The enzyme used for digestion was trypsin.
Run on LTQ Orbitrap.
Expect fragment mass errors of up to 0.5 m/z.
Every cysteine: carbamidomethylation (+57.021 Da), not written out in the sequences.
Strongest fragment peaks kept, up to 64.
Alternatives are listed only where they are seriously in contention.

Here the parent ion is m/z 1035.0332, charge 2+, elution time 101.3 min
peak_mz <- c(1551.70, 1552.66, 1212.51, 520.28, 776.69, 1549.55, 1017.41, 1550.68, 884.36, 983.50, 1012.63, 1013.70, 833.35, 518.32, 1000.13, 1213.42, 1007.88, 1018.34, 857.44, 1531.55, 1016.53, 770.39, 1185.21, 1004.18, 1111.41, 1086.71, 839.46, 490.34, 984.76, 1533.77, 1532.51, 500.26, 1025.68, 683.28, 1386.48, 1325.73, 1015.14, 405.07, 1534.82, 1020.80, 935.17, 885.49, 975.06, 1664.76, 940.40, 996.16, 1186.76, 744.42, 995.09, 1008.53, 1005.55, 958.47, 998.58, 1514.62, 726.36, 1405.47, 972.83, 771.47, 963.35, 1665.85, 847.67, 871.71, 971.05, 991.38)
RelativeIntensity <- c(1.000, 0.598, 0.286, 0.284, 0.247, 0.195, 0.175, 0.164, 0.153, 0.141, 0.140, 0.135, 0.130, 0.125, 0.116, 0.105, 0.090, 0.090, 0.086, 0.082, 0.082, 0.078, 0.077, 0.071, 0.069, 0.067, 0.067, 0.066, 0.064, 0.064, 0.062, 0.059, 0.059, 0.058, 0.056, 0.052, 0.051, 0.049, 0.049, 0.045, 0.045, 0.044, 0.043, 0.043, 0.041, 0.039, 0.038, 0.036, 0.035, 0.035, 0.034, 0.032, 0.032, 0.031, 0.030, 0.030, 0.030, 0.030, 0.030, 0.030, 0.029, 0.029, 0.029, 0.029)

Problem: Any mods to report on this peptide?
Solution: Modifications to report: none.

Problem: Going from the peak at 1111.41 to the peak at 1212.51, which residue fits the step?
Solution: Subtraction gives 101.10, which matches the residue mass of threonine (T) (101.05).

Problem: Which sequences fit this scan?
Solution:
1. LSGFLPEITQVNSYPFEK - 99%

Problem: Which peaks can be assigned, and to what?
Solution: y4 = 520.28 | y5 = 683.28 | y6 = 770.39 | y7 = 884.36 | y8 = 983.50 | y9 = 1111.41 | y10 = 1212.51 | y11 = 1325.73 | y13 = 1551.70 | y13(2+) = 776.69 | y14 = 1664.76 | y14(2+) = 833.35 | y16(2+) = 935.17 | b5 = 518.32 | b7 = 744.42 | b8 = 857.44 | b9 = 958.47 | b10 = 1086.71 | b13 = 1386.48 | b14 = 1549.55 | y13-H2O = 1533.77 | b5-H2O = 500.26 | b7-H2O = 726.36 | b8-H2O = 839.46 | b9-H2O = 940.40 | b14-H2O = 1531.55 | a5 = 490.34 | y6+i = 771.47 | y7+i = 885.49 | y10+i = 1213.42 | b14-H2O+i = 1532.51 | b14+i = 1550.68 | y13+i = 1552.66 | y14+i = 1665.85